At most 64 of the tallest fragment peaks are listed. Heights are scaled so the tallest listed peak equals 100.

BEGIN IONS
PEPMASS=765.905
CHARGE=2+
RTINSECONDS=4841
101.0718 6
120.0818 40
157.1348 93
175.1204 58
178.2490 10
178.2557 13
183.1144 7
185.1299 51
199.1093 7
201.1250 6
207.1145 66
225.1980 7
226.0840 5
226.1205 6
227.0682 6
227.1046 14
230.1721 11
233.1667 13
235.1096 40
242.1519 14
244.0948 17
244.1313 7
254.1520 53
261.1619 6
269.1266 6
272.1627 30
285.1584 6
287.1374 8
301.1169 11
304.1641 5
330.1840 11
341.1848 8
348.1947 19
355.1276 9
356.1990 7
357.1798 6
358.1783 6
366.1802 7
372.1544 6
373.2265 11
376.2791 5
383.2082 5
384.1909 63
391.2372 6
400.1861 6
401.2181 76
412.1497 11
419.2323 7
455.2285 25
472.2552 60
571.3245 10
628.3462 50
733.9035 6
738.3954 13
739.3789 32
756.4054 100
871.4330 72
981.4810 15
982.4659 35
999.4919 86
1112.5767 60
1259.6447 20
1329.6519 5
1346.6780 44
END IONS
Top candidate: AISFLQDQGVAPER
Assignment confidence: confident
Theoretical neutral mass: 1529.7838 Da
Share of listed intensity explained: 91%
Protein: Rhodanese domain protein (Dhaf_3866, B8FS94)
Species: Desulfitobacterium hafniense
Observed mass: 1529.795 Da
Fragment ions:
| m/z | ion |
|---|---|
| 175.1204 | y1 |
| 304.1641 | y2 |
| 401.2181 | y3 |
| 472.2552 | y4 |
| 571.3245 | y5 |
| 628.3462 | y6 |
| 756.4054 | y7 |
| 871.4330 | y8 |
| 999.4919 | y9 |
| 1112.5767 | y10 |
| 1259.6447 | y11 |
| 1346.6780 | y12 |
| 185.1299 | b2 |
| 272.1627 | b3 |
| 419.2323 | b4 |
| 287.1374 | y2-NH3 |
| 383.2082 | y3-H2O |
| 384.1909 | y3-NH3 |
| 455.2285 | y4-NH3 |
| 738.3954 | y7-H2O |
| 739.3789 | y7-NH3 |
| 981.4810 | y9-H2O |
| 982.4659 | y9-NH3 |
| 1329.6519 | y12-NH3 |
| 254.1520 | b3-H2O |
| 157.1348 | a2 |
| 391.2372 | a4 |
| 183.1144 | IS-H2O internal |
| 199.1093 | PE-CO internal |
| 201.1250 | IS internal |
| 207.1145 | SF-CO internal |
| 227.1046 | PE internal |
| 233.1667 | FL-CO internal |
| 235.1096 | SF internal |
| 242.1519 | LQ internal |
| 244.0948 | QD internal |
| 261.1619 | FL internal |
| 285.1584 | QGV internal |
| 301.1169 | DQG internal |
| 330.1840 | ISF-H2O internal |
| 348.1947 | ISF internal |
| 357.1798 | LQD internal |
| 372.1544 | QDQ internal |
| 400.1861 | DQGV internal |
| 101.0718 | immonium Q |
| 120.0818 | immonium F |

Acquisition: The sample comes from Desulfitobacterium hafniense DCB-2. The sample: strain: DCB-2; material: cells; extract: OFF-Gel peptide fraction; fraction: 01. Proteolysis was carried out with trypsin. Precursors were fragmented using HCD; instrument: Orbitrap Fusion Lumos.